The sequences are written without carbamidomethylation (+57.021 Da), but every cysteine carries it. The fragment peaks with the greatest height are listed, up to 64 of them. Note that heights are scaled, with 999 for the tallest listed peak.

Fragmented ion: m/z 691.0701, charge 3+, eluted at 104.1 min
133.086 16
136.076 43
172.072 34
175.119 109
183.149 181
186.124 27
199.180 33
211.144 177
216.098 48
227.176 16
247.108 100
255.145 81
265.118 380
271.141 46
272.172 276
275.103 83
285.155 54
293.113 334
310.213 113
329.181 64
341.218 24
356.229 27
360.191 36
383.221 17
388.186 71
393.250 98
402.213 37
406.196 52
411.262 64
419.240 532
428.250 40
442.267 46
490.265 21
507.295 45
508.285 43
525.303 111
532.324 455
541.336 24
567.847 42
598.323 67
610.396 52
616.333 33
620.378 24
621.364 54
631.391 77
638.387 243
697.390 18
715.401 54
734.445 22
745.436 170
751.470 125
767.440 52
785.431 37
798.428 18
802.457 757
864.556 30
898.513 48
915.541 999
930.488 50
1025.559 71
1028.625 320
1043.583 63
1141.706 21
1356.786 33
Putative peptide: EYLPIVTNLIIGNVLFPR [secure, 99%]
Modifications: none
Elemental formula: C99H159N23O25
Theoretical neutral mass: 2070.1877 Da
Error: +0.3 ppm
Matched intensity: 88%
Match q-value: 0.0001
Observed mass: 2070.188 Da
Order not shown by the fragments: E1-Y2, P4-I5, T7-N8
Interpreted peaks: 136.08 [imm. Y], 172.07 [int. GN], 175.12 [y1], 183.15 [int. LP-28], 199.18 [int. LI-28], 211.14 [int. LP], 216.10 [int. TN], 227.18 [int. LI], 255.15 [y2-17], 265.12 [a2], 271.14 [int. GNV], 272.17 [y2], 275.10 [b2-18], 285.16 [int. IGN], 293.11 [b2], 310.21 [int. PIV], 329.18 [int. TNL], 341.22 [int. NLI], 388.19 [b3-18], 402.21 [y3-17], 406.20 [b3], 411.26 [int. PIVT], 419.24 [y3], 428.25 [int. IVTN], 442.27 [int. TNLI], 525.30 [int. PIVTN], 532.32 [y4], 598.32 [b5-18], 616.33 [b5], 631.39 [y5], 638.39 [int. PIVTNL], 697.39 [b6-18], 715.40 [b6], 745.44 [y6], 785.43 [y7-17], 802.46 [y7], 898.51 [y8-17], 915.54 [y8], 930.49 [b8], 1025.56 [b9-18], 1028.63 [y9], 1043.58 [b9], 1141.71 [y10]

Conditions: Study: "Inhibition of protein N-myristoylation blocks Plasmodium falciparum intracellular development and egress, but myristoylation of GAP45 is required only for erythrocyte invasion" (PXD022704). This one is from Plasmodium falciparum 3D7. The sample: strain: 3D7; material: schizont-stage parasites (saponin-lysed infected erythrocytes); treatment: vehicle (DMSO); time: 11 hours labelling, 34 to 45 hours post-invasion; medium: RPMI 1640 with Albumax II; extract: YnMyr-labelled proteins, neutravidin enriched. Protease for the digest: trypsin. Acquisition instrument: Q Exactive.